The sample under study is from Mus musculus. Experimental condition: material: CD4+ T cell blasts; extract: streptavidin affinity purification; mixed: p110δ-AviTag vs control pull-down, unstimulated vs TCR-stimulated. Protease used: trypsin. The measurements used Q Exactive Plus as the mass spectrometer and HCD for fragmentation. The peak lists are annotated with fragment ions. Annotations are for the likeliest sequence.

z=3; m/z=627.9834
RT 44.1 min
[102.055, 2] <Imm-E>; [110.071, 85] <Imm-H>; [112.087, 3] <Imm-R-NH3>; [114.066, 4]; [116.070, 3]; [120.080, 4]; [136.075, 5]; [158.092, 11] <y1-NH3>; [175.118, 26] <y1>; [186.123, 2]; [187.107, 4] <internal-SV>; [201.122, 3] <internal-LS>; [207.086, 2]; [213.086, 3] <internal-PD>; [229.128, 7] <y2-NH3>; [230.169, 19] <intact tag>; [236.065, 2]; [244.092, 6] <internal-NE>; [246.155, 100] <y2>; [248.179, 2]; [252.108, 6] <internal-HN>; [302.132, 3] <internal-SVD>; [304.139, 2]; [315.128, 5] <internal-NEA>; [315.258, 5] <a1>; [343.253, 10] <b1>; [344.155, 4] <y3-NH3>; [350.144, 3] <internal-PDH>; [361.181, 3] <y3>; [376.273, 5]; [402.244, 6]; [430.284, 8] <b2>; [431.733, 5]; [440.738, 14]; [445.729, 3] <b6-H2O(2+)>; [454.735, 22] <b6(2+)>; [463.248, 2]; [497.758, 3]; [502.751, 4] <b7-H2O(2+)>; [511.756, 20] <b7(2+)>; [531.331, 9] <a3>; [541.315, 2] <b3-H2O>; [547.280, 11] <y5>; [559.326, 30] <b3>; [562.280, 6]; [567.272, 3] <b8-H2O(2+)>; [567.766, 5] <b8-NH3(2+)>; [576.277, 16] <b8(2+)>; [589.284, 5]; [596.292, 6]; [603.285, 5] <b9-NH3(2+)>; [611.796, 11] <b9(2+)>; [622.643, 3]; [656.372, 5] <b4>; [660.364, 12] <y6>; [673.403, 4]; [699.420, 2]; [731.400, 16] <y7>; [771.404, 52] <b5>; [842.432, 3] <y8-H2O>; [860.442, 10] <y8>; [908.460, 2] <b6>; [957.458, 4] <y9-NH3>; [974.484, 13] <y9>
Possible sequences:
  [TMT6plex]-LSEPDHNEALSVDAR | secure
Molecular formula: C76[13C]4H129N22[15N]O29
Calculated mass: 1880.9431 Da
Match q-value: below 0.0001
Organism: Mus musculus
Measured neutral mass: 1880.928 Da
Residues the ladder does not order: S11-V12